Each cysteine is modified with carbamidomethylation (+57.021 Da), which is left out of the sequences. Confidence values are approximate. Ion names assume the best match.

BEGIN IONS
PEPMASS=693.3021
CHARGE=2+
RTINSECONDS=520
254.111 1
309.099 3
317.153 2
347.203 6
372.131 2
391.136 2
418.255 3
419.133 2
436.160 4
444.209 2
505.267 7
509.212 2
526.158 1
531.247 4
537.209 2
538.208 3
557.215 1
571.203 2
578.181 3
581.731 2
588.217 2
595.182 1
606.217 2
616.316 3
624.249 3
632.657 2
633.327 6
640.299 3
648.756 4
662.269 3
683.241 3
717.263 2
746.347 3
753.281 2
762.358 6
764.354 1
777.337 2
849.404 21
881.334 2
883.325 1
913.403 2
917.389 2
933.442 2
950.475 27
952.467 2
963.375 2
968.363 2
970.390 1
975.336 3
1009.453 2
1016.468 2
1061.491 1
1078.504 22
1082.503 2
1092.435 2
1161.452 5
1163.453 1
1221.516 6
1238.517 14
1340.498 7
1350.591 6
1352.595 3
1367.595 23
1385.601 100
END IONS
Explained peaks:
* 347.203 = y3 +ATR
* 505.267 = y5 +SA
* 633.327 = y6 +Q
* 762.358 = y7 +E
* 849.404 = y8 +S
* 1078.504 = y10 +QT
* 1238.517 = y11 +C
* 436.160 = b3 +FCQ
* 537.209 = b4 +T
* 624.249 = b5 +S
* 753.281 = b6 +E
* 881.334 = b7 +Q
* 968.363 = b8 +S
* 616.316 = y6-NH3
* 933.442 = y9-NH3
* 1061.491 = y10-NH3
* 531.247 = y10-NH3²⁺
* 1221.516 = y11-NH3
* 419.133 = b3-NH3
* 1092.435 = b10-H2O
* 509.212 = a4
* 1385.601 = precursor
Peptide call: FCQTSEQSAATR
How sure: 0.99
Other candidates: none close
Formula: C55H88N18O22S
Monoisotopic mass: 1384.6041 Da
Explained intensity: 59%
Taxon: Periconia digitata
Measured neutral mass: 1384.590 Da
Cleavage: one end was not made by the enzyme
Order not fixed by the main ion series: A10-R12

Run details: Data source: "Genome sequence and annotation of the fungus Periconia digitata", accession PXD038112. The sample material stems from Periconia digitata. The peptides result from digestion with trypsin. Spectra from timsTOF Pro.